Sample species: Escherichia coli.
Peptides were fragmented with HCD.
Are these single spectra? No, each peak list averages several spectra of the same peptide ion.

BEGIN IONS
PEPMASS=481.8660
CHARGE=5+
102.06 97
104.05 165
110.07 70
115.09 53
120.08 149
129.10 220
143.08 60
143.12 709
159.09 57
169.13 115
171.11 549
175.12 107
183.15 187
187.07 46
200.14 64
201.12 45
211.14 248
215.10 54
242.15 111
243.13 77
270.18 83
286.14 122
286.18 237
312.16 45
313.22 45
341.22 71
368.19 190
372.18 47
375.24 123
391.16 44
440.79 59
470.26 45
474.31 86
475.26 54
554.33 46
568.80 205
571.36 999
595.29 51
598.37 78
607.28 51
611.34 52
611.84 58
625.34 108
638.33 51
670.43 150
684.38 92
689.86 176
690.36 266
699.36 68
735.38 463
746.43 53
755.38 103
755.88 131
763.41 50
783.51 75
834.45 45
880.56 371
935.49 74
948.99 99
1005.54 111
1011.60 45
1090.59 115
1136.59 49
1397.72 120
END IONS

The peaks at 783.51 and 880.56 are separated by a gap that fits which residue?
The gap comes to 97.05. The residue that fits is proline (P), residue mass 97.05.

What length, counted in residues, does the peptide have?
Length: 21 residues.

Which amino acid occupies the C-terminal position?
Arginine [R].

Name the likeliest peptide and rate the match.
1. HKGPLNVFENIEM[Oxidation]PLVPVLSR 99%

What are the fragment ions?
imm E at 102.06, imm M at 104.05, imm H at 110.07, imm F at 120.08, y1 at 175.12, y5++ at 286.18, y3 at 375.24, internal FEN at 391.16, y8++ at 440.79, y4 at 474.31, y5-NH3 at 554.33, b10++ at 568.80, y5 at 571.36, b11++ at 625.34, y6 at 670.43, b12++ at 689.86, b12++ iso1 at 690.36, b7 at 746.43, y7 at 783.51, y8 at 880.56, b10 at 1136.59

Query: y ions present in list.
y1, y3, y4, y5, y6, y7 and y8.

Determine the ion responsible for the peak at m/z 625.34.
The ion b11++ accounts for m/z 625.34: the first 11 residues (HKGPLNVFENI), charge 2+.

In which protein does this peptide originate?
DNA polymerase I (polA, P00582), residues 519 to 539.

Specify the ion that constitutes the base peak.
The annotation at m/z 571.36 is y5, which stands for the last 5 residues (PVLSR), charge 1+.